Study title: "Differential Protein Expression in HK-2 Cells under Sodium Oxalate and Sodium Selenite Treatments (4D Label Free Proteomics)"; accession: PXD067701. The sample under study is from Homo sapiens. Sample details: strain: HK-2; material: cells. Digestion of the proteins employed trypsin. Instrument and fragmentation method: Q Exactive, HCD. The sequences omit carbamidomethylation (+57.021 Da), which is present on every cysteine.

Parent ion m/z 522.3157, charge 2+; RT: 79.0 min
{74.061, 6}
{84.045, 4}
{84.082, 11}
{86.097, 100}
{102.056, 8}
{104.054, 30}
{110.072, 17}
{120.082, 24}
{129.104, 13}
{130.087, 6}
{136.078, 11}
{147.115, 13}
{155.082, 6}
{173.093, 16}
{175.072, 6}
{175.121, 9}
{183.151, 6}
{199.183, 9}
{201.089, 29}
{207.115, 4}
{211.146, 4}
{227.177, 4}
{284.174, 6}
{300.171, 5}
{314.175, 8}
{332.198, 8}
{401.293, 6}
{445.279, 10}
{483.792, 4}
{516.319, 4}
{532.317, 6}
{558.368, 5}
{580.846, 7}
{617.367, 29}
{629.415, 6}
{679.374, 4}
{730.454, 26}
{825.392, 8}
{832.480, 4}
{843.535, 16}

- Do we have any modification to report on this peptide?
  No, nothing to report.

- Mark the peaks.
  175.121: y(1), 401.293: y(3), 516.319: y(4), 617.367: y(5), 730.454: y(6), 843.535: y(7), 201.089: b(2), 314.175: b(3), 173.093: a(2), 199.183: II-CO internal, 227.177: II internal, 74.061: imm(T), 84.045: imm(E-H2O), 86.097: imm(L/I), 102.056: imm(E)

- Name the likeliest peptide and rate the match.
  AEIITDLLR
Certainty: confident, 99%
Other possibilities: none found

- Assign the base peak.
  The peak at m/z 86.097 is imm(L/I): the immonium ion of leucine or isoleucine.

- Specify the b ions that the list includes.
  b2 and b3.